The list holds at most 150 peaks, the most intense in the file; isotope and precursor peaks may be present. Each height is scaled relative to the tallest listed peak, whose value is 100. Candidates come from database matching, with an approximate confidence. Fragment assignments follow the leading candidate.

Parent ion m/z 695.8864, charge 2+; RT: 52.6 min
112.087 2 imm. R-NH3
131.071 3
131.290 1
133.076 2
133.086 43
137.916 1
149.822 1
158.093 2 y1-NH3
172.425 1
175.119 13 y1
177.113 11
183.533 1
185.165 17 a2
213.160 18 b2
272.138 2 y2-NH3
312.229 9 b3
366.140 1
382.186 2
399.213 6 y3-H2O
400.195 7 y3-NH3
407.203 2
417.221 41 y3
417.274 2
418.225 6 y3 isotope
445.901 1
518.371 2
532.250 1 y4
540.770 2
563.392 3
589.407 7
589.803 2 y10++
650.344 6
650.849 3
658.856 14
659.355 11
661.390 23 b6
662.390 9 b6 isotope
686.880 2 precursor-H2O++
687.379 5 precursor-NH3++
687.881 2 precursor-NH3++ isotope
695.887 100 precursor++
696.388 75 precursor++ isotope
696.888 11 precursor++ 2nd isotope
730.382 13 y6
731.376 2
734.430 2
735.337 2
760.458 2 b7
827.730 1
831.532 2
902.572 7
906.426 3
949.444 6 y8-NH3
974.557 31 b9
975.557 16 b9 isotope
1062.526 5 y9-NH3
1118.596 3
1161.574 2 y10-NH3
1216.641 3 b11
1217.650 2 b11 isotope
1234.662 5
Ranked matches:
  LVVIVDVVDQNR and a sodium ion in place of a proton (+21.982 Da), position not fixed by the fragments, probability 90%
Neutral mass: 1389.758 Da

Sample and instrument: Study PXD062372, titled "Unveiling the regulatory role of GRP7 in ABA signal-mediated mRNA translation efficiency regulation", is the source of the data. Organism: Arabidopsis thaliana. Proteolysis was carried out with trypsin. How were the ions fragmented? By HCD.